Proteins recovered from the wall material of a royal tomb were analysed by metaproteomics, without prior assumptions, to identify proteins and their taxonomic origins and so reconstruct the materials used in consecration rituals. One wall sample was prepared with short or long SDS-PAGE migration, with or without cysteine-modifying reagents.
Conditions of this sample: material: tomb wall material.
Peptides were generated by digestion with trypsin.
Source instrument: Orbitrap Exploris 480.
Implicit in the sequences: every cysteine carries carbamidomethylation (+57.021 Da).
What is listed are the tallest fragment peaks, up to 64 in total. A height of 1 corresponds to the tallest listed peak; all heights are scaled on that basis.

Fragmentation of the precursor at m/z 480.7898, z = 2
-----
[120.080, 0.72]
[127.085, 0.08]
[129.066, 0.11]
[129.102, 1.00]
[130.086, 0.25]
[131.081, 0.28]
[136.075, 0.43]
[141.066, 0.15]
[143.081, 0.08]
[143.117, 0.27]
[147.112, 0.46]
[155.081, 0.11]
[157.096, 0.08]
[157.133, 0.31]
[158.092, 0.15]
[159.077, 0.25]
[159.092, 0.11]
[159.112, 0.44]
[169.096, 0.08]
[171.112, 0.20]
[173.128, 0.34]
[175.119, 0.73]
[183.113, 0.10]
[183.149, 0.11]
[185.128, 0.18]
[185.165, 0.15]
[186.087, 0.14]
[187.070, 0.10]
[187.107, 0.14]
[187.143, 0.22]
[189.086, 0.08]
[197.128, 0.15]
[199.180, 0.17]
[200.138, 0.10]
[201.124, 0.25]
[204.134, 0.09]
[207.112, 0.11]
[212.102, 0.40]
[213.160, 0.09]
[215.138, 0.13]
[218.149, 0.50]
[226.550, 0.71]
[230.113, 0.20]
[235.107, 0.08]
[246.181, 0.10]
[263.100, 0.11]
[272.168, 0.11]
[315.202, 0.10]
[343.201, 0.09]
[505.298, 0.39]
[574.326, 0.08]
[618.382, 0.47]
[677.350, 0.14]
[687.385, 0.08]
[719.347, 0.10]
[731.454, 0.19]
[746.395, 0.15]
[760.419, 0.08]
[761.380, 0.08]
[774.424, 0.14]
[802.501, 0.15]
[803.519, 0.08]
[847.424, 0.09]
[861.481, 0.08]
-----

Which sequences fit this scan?
ASALIGTTVK (confidence 0.99)

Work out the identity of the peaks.
147.112 y_1 +K, 246.181 y_2 +V, 505.298 y_5 +GTT, 618.382 y_6 +I, 731.454 y_7 +L, 802.501 y_8 +A, 159.077 b_2 +AS, 230.113 b_3 +A, 343.201 b_4 +L, 129.102 y_1-H2O, 130.086 y_1-NH3, 141.066 b_2-H2O, 212.102 b_3-H2O, 131.081 a_2, 315.202 a_4

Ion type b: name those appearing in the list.
b2, b3 and b4.